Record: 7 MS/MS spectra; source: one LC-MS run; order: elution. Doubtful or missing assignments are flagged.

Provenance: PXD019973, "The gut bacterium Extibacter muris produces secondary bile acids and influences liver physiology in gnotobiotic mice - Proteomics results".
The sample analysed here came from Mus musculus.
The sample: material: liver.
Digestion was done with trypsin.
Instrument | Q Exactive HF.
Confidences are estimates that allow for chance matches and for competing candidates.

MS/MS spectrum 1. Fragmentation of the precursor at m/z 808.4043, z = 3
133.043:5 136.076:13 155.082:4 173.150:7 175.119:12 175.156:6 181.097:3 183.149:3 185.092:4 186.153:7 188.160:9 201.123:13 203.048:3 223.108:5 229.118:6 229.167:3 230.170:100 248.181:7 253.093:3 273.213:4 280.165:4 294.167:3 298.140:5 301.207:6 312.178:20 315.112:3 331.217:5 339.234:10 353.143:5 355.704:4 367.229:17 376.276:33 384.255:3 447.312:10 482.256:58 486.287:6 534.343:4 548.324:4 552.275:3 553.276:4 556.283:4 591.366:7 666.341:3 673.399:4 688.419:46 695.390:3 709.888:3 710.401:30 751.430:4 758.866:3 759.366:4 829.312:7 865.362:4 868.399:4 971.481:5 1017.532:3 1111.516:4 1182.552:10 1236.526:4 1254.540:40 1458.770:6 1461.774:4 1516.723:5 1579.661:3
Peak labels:
376.276,y1 +K(+229.16)
447.312,y2 +A
534.343,y3 +S
591.366,y4 +G
688.419,y5 +P
1516.723,y12
758.866,y12(2+)
971.481,y16(2+)
367.229,b1 +(+229.16)-H
482.256,b2 +D
666.341,b4 +PS
868.399,b13(2+)
339.234,a1
136.076,imm. Y
230.170,tag ion
759.366,y12(2+) isotope
Shortlist:
* (+229.16)-HDPSLQPWSASYDPGSAK(+229.16) + a sodium ion in place of a proton (+21.982 Da) (site open) (prob. 90%)

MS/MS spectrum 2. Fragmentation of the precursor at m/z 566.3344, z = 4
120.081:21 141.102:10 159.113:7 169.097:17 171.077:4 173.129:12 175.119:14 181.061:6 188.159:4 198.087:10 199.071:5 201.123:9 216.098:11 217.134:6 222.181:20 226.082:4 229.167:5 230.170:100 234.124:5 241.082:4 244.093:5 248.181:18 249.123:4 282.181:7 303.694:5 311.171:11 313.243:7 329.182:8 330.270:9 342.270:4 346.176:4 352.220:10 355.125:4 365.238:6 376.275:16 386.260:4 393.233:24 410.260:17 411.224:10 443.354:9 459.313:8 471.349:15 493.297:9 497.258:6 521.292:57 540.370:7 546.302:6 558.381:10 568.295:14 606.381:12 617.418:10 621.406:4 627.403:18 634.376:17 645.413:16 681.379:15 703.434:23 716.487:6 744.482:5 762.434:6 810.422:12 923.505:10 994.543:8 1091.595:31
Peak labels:
175.119,y1 +R
497.258,y4 +NAH
568.295,y5 +A
681.379,y6 +I
810.422,y7 +E
923.505,y8 +L
994.543,y9 +A
1091.595,y10 +P
546.302,y10(2+)
471.349,b2 +K(+229.16)I
558.381,b3 +S
645.413,b4 +S
744.482,b5 +V
540.370,b3-H2O
627.403,b4-H2O
330.270,a1
443.354,a2
617.418,a4
716.487,a5
282.181,internal PAL
311.171,internal QSI-H2O
329.182,internal QSI
411.224,internal PALE
230.170,tag ion
Shortlist:
* K(+229.16)ISSVQSIVPALEIANAHR (prob. 98%)
Theoretical neutral mass: 2261.3059 Da; Bonds covered: 12 of 18; Order not shown by the fragments: K1-I2, Q6-V9, N16-H18

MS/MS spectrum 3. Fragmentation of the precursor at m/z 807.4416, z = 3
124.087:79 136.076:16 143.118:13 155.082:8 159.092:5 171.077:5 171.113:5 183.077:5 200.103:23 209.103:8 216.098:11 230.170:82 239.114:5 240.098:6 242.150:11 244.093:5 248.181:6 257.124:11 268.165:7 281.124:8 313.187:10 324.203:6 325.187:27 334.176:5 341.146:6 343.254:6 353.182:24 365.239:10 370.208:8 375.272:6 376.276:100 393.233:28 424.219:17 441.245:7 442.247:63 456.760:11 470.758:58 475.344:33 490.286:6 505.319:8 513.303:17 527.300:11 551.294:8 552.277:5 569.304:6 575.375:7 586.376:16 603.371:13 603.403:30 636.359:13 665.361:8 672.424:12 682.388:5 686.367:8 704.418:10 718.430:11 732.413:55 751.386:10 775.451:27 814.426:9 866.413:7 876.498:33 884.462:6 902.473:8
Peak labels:
376.276,y1 +K(+229.16)
475.344,y2 +V
603.403,y3 +Q
718.430,y4 +D
775.451,y5 +G
876.498,y6 +T
200.103,b2 +QA
257.124,b3 +G
370.208,b4 +I
441.245,b5 +A
569.304,b6 +Q
682.388,b7 +L
902.473,b9 +YG
586.376,y3-NH3
183.077,b2-NH3
239.114,b3-H2O
240.098,b3-NH3
353.182,b4-NH3
424.219,b5-NH3
551.294,b6-H2O
552.277,b6-NH3
665.361,b7-NH3
884.462,b9-H2O
216.098,internal AGS
242.150,internal AGI
313.187,internal IAQ
334.176,internal LYG
136.076,imm. Y
230.170,tag ion
Shortlist:
* QAGIAQLYGIAGSTNVTGDQVK(+229.16) (prob. 99%)
Theoretical neutral mass: 2419.2910 Da; Bonds covered: 13 of 21; Order not shown by the fragments: Q1-A2, Y8-G9, I10-V16

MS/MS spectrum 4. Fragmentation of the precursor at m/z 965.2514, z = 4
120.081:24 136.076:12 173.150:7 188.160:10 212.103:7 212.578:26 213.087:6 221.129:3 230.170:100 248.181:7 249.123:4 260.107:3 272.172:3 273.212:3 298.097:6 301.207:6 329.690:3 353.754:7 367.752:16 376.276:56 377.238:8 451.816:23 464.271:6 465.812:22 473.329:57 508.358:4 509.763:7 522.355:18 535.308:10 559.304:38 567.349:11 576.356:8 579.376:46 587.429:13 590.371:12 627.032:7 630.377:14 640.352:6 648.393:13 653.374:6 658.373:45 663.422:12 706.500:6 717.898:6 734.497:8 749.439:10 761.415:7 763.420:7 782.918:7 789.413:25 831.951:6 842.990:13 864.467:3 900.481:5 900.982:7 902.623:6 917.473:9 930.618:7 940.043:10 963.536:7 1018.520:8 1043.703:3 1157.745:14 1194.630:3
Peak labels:
376.276,y1 +K(+229.16)
576.356,y3 +AE
640.352,y9(2+)
761.415,y11(2+) +LE
940.043,y12(2+) +K(+229.16)
627.032,y12(3+)
301.207,b1 +(+229.16)-A
559.304,b4 +GSN
658.373,b5 +V
789.413,b6 +M
917.473,b7 +Q
1018.520,b8 +T
273.212,a1
630.377,a5
120.081,imm. F
136.076,imm. Y
230.170,tag ion
Shortlist:
* (+229.16)-AGSNVMQTFTFYASEDK(+229.16)LENRGNYVAEK(+229.16) picked at isotope +1 (prob. 90%)
Theoretical neutral mass: 3855.9710 Da; Bonds covered: 11 of 27; Order not shown by the fragments: G2-N4, F9-D16, L18-E19, N20-V25, A26-E27

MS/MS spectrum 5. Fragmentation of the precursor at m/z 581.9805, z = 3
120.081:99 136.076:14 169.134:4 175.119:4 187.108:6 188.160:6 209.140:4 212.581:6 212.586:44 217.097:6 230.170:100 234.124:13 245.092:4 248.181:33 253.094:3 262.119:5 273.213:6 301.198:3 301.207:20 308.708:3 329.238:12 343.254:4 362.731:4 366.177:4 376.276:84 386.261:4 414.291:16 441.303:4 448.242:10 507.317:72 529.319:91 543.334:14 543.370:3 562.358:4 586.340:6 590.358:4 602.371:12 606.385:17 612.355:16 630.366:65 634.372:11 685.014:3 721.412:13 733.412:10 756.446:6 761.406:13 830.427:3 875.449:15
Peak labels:
376.276,y1 +K(+229.16)
507.317,y2 +M
606.385,y3 +V
721.412,y4 +D
301.207,b1 +(+229.16)-A
414.291,b2 +L
529.319,b3 +D
630.366,b4 +T
761.406,b5 +M
875.449,b6 +N
612.355,b4-H2O
273.213,a1
602.371,a4
733.412,a5
234.124,internal NF-CO
262.119,internal NF
120.081,imm. F
230.170,tag ion
Shortlist:
* (+229.16)-ALDTMNFDVMK(+229.16) picked at isotope +1 (prob. 99%)
Theoretical neutral mass: 1741.9149 Da; Bonds covered: 10 of 10; Order not shown by the fragments: none

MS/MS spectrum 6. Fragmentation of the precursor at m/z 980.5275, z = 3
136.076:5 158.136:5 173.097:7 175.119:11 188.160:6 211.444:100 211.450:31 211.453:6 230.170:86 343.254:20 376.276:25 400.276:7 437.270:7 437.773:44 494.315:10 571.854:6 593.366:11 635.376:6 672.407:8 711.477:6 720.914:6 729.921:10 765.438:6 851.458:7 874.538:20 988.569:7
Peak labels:
376.276,y1 +K(+229.16)
635.376,y3 +MQ
874.538,b4
437.773,b4(2+)
494.315,b5(2+) +L
593.366,b7(2+) +PT
729.921,b9(2+) +WS
765.438,b10(2+) +A
720.914,b9-H2O(2+)
230.170,tag ion
Shortlist:
* (+229.16)-AK(+229.16)TDLPTWSAAMDAGLESMQK(+229.16) picked at isotope +1 (prob. 90%)
Theoretical neutral mass: 2937.5549 Da; Bonds covered: 7 of 20; Order not shown by the fragments: A1-D4, P6-T7, W8-S9, A11-S18, M19-Q20

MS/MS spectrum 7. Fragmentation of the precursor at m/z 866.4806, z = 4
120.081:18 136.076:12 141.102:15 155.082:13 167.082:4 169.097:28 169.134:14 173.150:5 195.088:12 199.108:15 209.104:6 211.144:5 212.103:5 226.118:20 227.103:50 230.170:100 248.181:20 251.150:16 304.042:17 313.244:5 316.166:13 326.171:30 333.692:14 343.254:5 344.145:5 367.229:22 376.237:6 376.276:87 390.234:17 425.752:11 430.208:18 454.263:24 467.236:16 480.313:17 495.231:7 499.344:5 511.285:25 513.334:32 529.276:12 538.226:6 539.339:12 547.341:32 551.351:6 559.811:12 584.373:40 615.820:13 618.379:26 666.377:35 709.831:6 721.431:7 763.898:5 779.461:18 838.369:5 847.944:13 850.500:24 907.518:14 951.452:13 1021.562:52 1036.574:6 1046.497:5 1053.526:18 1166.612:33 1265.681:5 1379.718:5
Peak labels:
376.276,y1 +K(+229.16)
547.341,y3 +GN
618.379,y4 +A
1053.526,y9
1166.612,y10 +I
1265.681,y11 +V
1379.718,y12 +N
763.898,y13(2+) +F
847.944,y15(2+) +PA
367.229,b1 +(+229.16)-H
480.313,b2 +I
551.351,b3 +A
666.377,b4 +D
333.692,b4(2+)
779.461,b5 +L
390.234,b5(2+)
850.500,b6 +A
425.752,b6(2+)
907.518,b7 +G
454.263,b7(2+)
1021.562,b8 +N
511.285,b8(2+)
559.811,b9(2+) +P
615.820,b10-NH3(2+)
141.102,internal PA-CO
169.097,internal PA
199.108,internal PE-CO
209.104,internal HA
211.144,internal LP
212.103,internal NP
227.103,internal PE
316.166,internal PAF
326.171,internal PEV
430.208,internal PAFN
529.276,internal PAFNV
120.081,imm. F
230.170,tag ion
Shortlist:
* (+229.16)-HIADLAGNPEVILPVPAFNVIN(-17.03)GGSHAGNK(+229.16) (prob. 70%)
* anything else (prob. 30%)